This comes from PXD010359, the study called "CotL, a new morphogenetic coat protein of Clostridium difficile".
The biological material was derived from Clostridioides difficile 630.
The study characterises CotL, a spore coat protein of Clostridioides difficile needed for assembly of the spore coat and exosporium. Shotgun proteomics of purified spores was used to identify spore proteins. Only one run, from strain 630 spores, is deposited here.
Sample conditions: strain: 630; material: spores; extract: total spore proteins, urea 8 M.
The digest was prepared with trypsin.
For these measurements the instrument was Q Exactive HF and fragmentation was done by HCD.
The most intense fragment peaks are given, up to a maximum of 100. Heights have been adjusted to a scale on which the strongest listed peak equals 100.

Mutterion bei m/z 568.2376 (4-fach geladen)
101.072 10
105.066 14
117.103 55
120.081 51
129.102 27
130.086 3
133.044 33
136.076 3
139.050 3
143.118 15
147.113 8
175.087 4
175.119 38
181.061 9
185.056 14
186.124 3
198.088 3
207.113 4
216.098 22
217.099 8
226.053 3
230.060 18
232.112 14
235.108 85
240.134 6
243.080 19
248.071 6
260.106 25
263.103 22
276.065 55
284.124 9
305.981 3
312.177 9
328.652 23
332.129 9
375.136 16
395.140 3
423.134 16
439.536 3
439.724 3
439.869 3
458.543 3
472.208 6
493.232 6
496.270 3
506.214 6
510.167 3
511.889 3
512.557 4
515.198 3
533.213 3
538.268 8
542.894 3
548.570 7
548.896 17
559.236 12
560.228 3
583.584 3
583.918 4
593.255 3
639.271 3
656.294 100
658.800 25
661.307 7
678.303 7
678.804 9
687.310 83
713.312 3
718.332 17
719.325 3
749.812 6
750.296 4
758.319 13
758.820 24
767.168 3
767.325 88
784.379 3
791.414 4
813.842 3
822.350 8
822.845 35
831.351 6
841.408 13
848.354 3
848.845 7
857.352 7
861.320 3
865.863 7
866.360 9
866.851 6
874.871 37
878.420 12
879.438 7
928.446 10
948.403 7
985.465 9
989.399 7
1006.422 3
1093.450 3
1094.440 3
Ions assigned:
101.07 → Q immonium
120.08 → F immonium
133.04 → C(cam) immonium
175.12 → y1
186.12 → int. GK
198.09 → int. SQ-18
207.11 → int. FS-28
216.10 → int. SQ
217.10 → int. FS-18
230.06 → int. SC(cam)-18
232.11 → a2
235.11 → int. FS
248.07 → int. SC(cam)
260.11 → b2
263.10 → int. DF
276.07 → int. C(cam)D
312.18 → y2
328.65 → y5^2+
375.14 → b3
423.13 → int. C(cam)DF
439.54 → y12^3+
439.87 → y12^3+ iso1
458.54 → y13^3+
472.21 → y3
493.23 → y9^2+
510.17 → int. C(cam)DFS
511.89 → y14^3+
533.21 → int. PN(-nh3)HGSG
559.24 → y4
583.58 → y16^3+
583.92 → y16^3+ iso1
639.27 → y5-17
656.29 → y5
658.80 → y12^2+
678.30 → y13-18^2+
678.80 → y13-17^2+
687.31 → y13^2+
758.32 → y14-18^2+
758.82 → y14-17^2+
767.33 → y14^2+
784.38 → y6
822.35 → y15-18^2+
822.85 → y15-17^2+
831.35 → y15^2+
841.41 → y7
865.86 → y16-18^2+
866.36 → y16-17^2+
874.87 → y16^2+
928.45 → y8
948.40 → y17^2+
985.47 → y9
Best candidate: VC(cam)DFSQC(cam)GPN(-nh3)HGSGKPSC(cam)HR, 0.70; none of these, 0.30
Precursor neutral mass: 2268.921 Da